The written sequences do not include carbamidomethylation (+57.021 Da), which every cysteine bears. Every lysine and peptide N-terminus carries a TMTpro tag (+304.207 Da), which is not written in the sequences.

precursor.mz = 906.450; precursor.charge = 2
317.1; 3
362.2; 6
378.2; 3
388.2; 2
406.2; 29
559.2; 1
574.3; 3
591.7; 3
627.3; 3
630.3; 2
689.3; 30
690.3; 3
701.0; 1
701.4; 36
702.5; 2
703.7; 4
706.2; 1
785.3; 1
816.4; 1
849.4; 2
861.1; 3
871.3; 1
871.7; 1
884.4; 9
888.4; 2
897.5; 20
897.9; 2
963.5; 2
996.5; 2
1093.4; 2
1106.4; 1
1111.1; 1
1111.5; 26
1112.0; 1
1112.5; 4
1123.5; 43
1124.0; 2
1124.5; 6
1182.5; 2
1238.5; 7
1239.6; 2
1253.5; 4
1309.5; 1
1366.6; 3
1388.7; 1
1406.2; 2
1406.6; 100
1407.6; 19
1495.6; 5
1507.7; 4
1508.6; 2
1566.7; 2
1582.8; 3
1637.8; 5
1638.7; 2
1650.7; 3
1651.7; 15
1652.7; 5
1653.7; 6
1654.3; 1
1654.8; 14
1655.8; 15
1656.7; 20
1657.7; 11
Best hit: TPADCFDAALEAAR (confidence 65%) or TPADCFDAAIEAAR (confidence 30%)
Leucine and isoleucine cannot be told apart here.
Measured neutral mass: 1810.885 Da
Identified fragments under the best match: y3+ at 317.1, a1+ at 378.2, b1+ at 406.2, b3+ at 574.3, y6+ at 630.3, b4+ at 689.3, b4+ isotope at 690.3, y7+ at 701.4, y7+ isotope at 702.5, y13++ at 703.7, b5+ at 849.4, precursor-H2O++ at 897.5, y9+ at 963.5, b6+ at 996.5, b7-H2O+ at 1093.4, b7+ at 1111.5, y10+ at 1123.5, b8+ at 1182.5, y11+ at 1238.5, y11+ isotope at 1239.6, b9+ at 1253.5, b10+ at 1366.6, y13+ at 1406.6, y13+ isotope at 1407.6, b11+ at 1495.6, b12+ at 1566.7, b13+ at 1637.8, b13+ isotope at 1638.7

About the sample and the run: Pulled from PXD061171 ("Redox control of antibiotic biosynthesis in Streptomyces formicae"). The sample under study is from Streptomyces formicae. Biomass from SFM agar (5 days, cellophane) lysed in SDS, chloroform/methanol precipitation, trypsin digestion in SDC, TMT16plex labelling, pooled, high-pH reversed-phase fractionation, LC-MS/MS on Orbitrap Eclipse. Experimental condition: material: whole-cell biomass; medium: SFM agar; time: 5 days growth. The enzyme used for digestion was trypsin. Fragmentation was carried out by CID, with Orbitrap Eclipse as the instrument. The fragment scans are low resolution (about ±0.5 m/z).